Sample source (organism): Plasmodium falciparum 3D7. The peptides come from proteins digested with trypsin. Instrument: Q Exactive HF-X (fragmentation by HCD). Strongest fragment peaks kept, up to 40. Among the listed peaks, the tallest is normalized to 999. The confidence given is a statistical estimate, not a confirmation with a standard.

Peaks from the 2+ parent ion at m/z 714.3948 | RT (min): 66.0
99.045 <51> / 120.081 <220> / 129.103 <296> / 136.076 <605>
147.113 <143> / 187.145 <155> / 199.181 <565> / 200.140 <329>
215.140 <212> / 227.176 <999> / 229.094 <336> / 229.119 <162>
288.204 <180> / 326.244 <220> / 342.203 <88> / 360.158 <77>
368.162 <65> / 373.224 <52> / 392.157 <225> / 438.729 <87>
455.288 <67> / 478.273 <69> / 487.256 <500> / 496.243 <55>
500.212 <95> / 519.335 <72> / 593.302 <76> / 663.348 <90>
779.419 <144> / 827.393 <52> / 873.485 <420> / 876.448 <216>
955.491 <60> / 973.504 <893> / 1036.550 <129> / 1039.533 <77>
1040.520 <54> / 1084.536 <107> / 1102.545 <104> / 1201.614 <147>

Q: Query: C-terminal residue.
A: It is lysine (K).

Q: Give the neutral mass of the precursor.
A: Neutral mass: 1426.775 Da; formula: (m/z − 1.00728) × 2.

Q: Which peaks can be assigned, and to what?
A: 129.103 (y1-H2O), 147.113 (y1), 199.181 (a2), 227.176 (b2), 229.119 (internal VE), 326.244 (b3), 342.203 (internal LVE), 438.729 (y8(2+)), 455.288 (b4), 478.273 (y4), 487.256 (y9(2+)), 496.243 (internal PPSVD), 593.302 (y5), 876.448 (y8), 955.491 (y9-H2O), 973.504 (y9), 1084.536 (y10-H2O), 1102.545 (y10), 1201.614 (y11)

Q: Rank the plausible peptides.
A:
- ILVEPPSVDMTVK: high, 99%